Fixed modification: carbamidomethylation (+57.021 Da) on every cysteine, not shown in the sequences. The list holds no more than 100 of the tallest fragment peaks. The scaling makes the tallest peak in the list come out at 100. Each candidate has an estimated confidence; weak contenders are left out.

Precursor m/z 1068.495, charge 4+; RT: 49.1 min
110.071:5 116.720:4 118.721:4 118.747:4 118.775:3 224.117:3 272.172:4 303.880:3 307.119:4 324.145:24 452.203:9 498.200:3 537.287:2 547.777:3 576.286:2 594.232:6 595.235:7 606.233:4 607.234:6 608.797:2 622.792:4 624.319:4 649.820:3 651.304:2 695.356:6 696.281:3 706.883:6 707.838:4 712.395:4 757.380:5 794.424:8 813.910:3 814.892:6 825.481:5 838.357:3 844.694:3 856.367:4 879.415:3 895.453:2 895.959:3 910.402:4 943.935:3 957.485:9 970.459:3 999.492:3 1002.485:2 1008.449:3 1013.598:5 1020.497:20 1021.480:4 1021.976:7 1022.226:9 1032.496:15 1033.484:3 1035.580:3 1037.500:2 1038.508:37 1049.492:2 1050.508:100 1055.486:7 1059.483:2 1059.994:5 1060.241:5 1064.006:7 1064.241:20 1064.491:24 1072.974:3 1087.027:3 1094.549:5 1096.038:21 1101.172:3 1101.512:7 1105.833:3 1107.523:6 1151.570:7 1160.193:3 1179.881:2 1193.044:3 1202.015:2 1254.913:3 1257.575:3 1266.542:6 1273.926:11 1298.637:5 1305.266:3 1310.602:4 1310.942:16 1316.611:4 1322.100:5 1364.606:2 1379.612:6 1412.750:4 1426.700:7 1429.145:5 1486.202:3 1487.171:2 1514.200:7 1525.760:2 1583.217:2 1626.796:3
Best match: WHQGPQHVHHGLVDEEEEEEEITVQFGHYVASHQPR (near certain)
Modified residues: none
Elemental formula: C188H268N56O60
Monoisotopic mass: 4269.9641 Da
Matched intensity: 46%
Backbone bonds with an ion: 31 of 35
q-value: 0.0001
Protein: Sarcoplasmic reticulum histidine-rich calcium-binding protein (HRC, P23327)
Species: Homo sapiens
Neutral mass: 4269.951 Da
Stretches of unproven order: P5-Q6, H7-V8, H33-Q34, P35-R36
Identified fragments:
| m/z | ion |
|---|---|
| 272.172 | y2 +PR |
| 537.287 | y4 +HQ |
| 624.319 | y5 +S |
| 695.356 | y6 +A |
| 794.424 | y7 +V |
| 957.485 | y8 +Y |
| 1094.549 | y9 +H |
| 547.777 | y9²⁺ |
| 1151.570 | y10 +G |
| 576.286 | y10²⁺ |
| 1298.637 | y11 +F |
| 649.820 | y11²⁺ |
| 1426.700 | y12 +Q |
| 1525.760 | y13 +V |
| 1626.796 | y14 +T |
| 813.910 | y14²⁺ |
| 999.492 | y17²⁺ +EEI |
| 1064.006 | y18²⁺ +E |
| 1193.044 | y20²⁺ +EE |
| 1257.575 | y21²⁺ +E |
| 1322.100 | y22²⁺ +E |
| 1379.612 | y23²⁺ +D |
| 1429.145 | y24²⁺ +V |
| 1514.200 | y26²⁺ +GL |
| 1055.486 | y27³⁺ +H |
| 1101.172 | y28³⁺ +H |
| 1179.881 | y30³⁺ +HV |
| 1254.913 | y32³⁺ +PQ |
| 1273.926 | y33³⁺ +G |
| 1316.611 | y34³⁺ +Q |
| 1021.976 | y35⁴⁺ +H |
| 324.145 | b2 +WH |
| 452.203 | b3 +Q |
| 970.459 | b8 |
| 1107.523 | b9 +H |
| 622.792 | b10²⁺ +H |
| 651.304 | b11²⁺ +G |
| 707.838 | b12²⁺ +L |
| 757.380 | b13²⁺ +V |
| 814.892 | b14²⁺ +D |
| 879.415 | b15²⁺ +E |
| 943.935 | b16²⁺ +E |
| 1008.449 | b17²⁺ +E |
| 1072.974 | b18²⁺ +E |
| 1202.015 | b20²⁺ +EE |
| 1266.542 | b21²⁺ +E |
| 844.694 | b21³⁺ |
| 1487.171 | b25²⁺ |
| 1364.606 | b23-H2O²⁺ |
| 1064.241 | precursor-NH3⁴⁺ |
| 110.071 | imm H |
| 1022.226 | y35⁴⁺ M+1 |
| 1064.491 | precursor-NH3⁴⁺ M+1 |
| 1101.512 | y28³⁺ M+1 |

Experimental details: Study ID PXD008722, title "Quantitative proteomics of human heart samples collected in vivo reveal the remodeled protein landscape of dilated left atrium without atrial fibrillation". Species: Homo sapiens. Conditions of this sample: material: right atrium biopsy; clinical group: mitral valve regurgitation; fraction: 2. The peptides result from digestion with trypsin. Note that the data were acquired on Q Exactive with HCD fragmentation.